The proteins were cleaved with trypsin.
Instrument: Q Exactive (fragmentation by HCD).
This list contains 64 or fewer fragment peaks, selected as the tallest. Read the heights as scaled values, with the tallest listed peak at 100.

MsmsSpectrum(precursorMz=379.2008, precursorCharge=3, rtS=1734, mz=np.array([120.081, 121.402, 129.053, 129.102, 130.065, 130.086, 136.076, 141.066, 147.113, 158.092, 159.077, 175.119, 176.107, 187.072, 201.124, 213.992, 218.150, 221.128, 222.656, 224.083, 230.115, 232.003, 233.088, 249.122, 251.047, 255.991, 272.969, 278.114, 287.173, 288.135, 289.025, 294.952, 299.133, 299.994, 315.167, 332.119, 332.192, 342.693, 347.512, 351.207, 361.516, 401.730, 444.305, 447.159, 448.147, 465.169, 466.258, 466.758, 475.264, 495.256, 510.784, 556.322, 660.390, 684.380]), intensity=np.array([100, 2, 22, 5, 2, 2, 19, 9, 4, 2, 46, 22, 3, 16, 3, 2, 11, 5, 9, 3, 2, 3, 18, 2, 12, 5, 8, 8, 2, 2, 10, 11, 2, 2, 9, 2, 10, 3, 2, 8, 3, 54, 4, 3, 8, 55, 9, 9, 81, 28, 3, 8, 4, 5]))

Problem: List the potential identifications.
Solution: DAFTQELRR (prob. 0.99)

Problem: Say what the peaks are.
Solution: 120.081 = imm F, 475.264 = y7^2, 401.730 = y6^2, 159.077 = a2, 175.119 = y1, 187.072 = b2, 222.656 = y3^2, 466.758 = y7-H2O^2 13C, 466.258 = y7-H2O^2, 556.322 = y4-NH3, 351.207 = y5^2, 221.128 = FT-CO internal, 684.380 = y5-NH3, 444.305 = y3, 342.693 = y5-NH3^2, 510.784 = y8^2, 230.115 = TQ internal, 249.122 = FT internal, 158.092 = y1-NH3

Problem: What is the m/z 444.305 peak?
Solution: The peak at m/z 444.305 is assigned to y3, which represents the last 3 residues (LRR), charge 1+.

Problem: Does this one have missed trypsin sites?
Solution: Uncut after R8; total 1.